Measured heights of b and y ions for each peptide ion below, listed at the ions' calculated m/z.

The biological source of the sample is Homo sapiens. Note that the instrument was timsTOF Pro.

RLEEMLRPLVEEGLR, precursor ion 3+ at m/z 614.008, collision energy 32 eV
345.224 69 y3
351.693 18 y6^2
399.235 50 b3
456.761 13 y8^2
464.755 100 b7^2
474.267 30 y4
513.282 19 b8^2
528.278 67 b4
534.812 26 y9^2
569.824 25 b9^2
591.354 20 y10^2
603.310 15 y5
619.358 36 b10^2
656.874 13 y11^2
659.318 27 b5
683.879 29 b11^2
702.378 36 y6
748.401 42 b12^2
772.402 38 b6
776.911 22 b13^2
785.917 20 y13^2
815.462 28 y7
833.453 23 b14^2
842.459 50 y14^2
912.515 58 y8

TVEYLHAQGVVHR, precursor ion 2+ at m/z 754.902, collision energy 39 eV
312.178 16 y2
330.166 48 b3
411.246 25 y3
493.229 19 b4
510.315 31 y4
567.336 21 y5
606.313 27 b5
695.395 65 y6
743.372 28 b6
766.432 55 y7
814.409 17 b7
903.491 100 y8
942.468 48 b8
1016.575 70 y9
1179.638 19 y10
1308.681 23 y11

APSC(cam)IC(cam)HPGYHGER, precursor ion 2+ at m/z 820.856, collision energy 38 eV
416.160 38 b4
529.244 100 b5
689.275 80 b6
718.327 97 y6
815.379 65 y7
826.333 61 b7

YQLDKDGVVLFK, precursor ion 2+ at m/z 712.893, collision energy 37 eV
292.129 87 b2
294.181 100 y2
405.213 20 b3
407.265 62 y3
506.334 41 y4
520.240 39 b4
605.402 16 y5
648.335 15 b5
662.424 41 y6
763.362 22 b6
777.451 48 y7
820.384 20 b7
905.545 39 y8
919.452 23 b8
1018.520 25 b9
1020.572 48 y9
1131.604 20 b10
1133.656 44 y10
1261.715 4 y11
1278.673 29 b11